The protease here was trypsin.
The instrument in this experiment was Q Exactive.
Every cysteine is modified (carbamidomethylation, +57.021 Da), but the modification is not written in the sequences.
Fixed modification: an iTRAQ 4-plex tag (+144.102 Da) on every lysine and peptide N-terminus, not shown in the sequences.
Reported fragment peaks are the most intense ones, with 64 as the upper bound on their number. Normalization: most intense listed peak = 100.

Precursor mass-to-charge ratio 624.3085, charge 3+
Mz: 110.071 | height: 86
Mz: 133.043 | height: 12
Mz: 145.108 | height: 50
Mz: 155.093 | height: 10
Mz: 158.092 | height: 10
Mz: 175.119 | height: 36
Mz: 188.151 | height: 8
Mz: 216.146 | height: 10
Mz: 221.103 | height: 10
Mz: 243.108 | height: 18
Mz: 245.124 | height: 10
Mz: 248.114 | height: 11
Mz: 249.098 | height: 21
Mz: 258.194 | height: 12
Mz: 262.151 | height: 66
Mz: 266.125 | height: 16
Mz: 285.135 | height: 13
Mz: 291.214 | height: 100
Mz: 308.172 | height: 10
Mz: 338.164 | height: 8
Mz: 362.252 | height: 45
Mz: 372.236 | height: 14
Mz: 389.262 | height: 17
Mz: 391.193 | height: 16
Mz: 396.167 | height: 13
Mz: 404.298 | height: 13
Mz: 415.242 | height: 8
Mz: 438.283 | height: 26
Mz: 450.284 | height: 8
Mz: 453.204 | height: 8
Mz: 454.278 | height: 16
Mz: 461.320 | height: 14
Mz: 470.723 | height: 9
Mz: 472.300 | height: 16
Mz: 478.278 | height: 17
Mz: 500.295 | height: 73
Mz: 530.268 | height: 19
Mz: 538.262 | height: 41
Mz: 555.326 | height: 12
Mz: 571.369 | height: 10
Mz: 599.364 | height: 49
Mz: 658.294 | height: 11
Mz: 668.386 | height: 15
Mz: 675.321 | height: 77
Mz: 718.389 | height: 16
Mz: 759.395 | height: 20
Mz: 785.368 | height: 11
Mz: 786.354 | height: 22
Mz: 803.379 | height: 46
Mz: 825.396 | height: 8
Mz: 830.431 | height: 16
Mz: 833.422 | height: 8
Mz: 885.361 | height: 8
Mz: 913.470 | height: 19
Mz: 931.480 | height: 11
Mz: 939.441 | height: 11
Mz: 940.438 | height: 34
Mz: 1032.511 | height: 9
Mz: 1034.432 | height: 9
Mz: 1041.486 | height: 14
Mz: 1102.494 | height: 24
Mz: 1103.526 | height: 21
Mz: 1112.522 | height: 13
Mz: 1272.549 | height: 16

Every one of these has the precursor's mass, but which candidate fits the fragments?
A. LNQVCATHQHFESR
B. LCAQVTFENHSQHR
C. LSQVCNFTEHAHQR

The answer is A, LNQVCATHQHFESR. Matched fragment ions of the b and y series: 19 for A, 2 for B and 2 for C.

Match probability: 99%
Identified fragments:
110.071  immonium H
133.043  immonium C(cam)
145.108  cleaved tag
158.092  y1-NH3
175.119  y1
243.108  int(NQ)
245.124  y2-NH3
258.194  b1
262.151  y2
266.125  int(HQ)
285.135  int(HF)
338.164  y5++
372.236  b2
391.193  y3
470.723  y7++
472.300  a3
500.295  b3
538.262  y4
571.369  a4
599.364  b4
658.294  y5-NH3
675.321  y5
759.395  b5
785.368  y6-H2O
786.354  y6-NH3
803.379  y6
830.431  b6
913.470  b7-H2O
931.480  b7
940.438  y7
1041.486  y8
1112.522  y9
1272.549  y10